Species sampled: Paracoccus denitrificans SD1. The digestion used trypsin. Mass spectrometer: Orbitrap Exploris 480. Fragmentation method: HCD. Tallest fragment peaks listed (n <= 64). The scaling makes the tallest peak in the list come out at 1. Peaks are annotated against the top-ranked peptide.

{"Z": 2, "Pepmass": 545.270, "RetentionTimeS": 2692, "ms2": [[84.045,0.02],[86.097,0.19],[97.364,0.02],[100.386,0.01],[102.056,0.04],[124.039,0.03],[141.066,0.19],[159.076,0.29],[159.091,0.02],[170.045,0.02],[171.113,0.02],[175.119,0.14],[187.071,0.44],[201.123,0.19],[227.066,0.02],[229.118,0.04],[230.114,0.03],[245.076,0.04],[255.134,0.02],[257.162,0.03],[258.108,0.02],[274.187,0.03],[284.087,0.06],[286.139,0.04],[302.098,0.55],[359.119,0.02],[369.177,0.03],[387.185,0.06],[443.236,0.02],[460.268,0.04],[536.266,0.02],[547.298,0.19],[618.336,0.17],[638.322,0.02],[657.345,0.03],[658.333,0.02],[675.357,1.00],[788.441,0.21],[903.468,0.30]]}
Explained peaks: 84.045 is imm(E-H2O), 86.097 is imm(L/I), 102.056 is imm(E), 159.076 is a2, 159.091 is imm(W), 171.113 is int. LG, 175.119 is y1, 187.071 is b2, 201.123 is int. DL-CO, 227.066 is int. ED-H2O, 229.118 is int. DL, 245.076 is int. ED, 257.162 is y2-NH3, 274.187 is y2, 284.087 is b3-H2O, 286.139 is int. DLG, 302.098 is b3, 443.236 is y3-NH3, 460.268 is y3, 536.266 is precursor-H2O++, 547.298 is y4, 618.336 is y5, 657.345 is y6-H2O, 658.333 is y6-NH3, 675.357 is y6, 788.441 is y7, 903.468 is y8
Suggested sequence: GEDLGASWVR, secure
Mods: none
Calculated monoisotopic mass: 1088.5251 Da
Intensity explained: 90%
Cleavages seen: 8 of 9
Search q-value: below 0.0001
Protein's organism: Paracoccus denitrificans
Neutral mass: 1088.525 Da